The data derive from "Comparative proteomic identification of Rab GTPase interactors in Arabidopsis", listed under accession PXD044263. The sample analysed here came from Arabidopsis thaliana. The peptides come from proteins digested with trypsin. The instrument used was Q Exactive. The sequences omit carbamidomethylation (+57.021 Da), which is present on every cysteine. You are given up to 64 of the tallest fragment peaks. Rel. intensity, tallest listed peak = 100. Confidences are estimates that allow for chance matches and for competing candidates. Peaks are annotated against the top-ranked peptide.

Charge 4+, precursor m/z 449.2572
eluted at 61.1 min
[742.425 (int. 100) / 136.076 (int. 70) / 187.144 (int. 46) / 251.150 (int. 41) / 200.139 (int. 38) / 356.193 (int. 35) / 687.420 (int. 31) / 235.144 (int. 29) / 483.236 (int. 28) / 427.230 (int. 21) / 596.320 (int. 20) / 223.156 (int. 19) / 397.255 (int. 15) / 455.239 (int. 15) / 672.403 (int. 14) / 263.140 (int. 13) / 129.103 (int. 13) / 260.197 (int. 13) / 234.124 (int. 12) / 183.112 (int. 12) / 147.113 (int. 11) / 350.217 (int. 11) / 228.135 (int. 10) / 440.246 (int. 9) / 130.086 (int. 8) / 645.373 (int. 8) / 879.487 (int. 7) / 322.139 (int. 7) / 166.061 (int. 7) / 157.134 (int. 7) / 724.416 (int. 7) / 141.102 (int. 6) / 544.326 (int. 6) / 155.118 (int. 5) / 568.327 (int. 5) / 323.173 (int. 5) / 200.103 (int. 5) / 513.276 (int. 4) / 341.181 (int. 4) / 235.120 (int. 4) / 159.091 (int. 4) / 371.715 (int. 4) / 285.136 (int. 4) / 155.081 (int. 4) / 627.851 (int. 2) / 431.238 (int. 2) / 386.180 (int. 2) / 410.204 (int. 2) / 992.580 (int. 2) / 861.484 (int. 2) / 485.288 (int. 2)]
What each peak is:
147.11	y1+
260.20	y2+
397.26	y3+
544.33	y4+
645.37	y5+
742.43	y6+
371.72	y6++
879.49	y7+
440.25	y7++
992.58	y8+
627.85	y10++
228.14	b2+
356.19	b3+
427.23	b4+
129.10	y1-H2O+
130.09	y1-NH3+
724.42	y6-H2O+
861.48	y7-H2O+
431.24	y7-H2O++
410.20	b4-NH3+
200.14	a2+
200.10	QA internal
223.16	LH-CO internal
235.12	HP internal
235.14	YV-CO internal
251.15	LH internal
263.14	YV internal
285.14	FH internal
350.22	VLH internal
386.18	TFH internal
483.24	HPTF internal
596.32	PTFHL internal
136.08	Y immonium
First choice: NLQAIYVLHPTFHLK, 99%
PTMs: none; Chemical formula: C86H132N22O20; Calculated monoisotopic mass: 1792.9988 Da; Share of listed intensity explained: 74%; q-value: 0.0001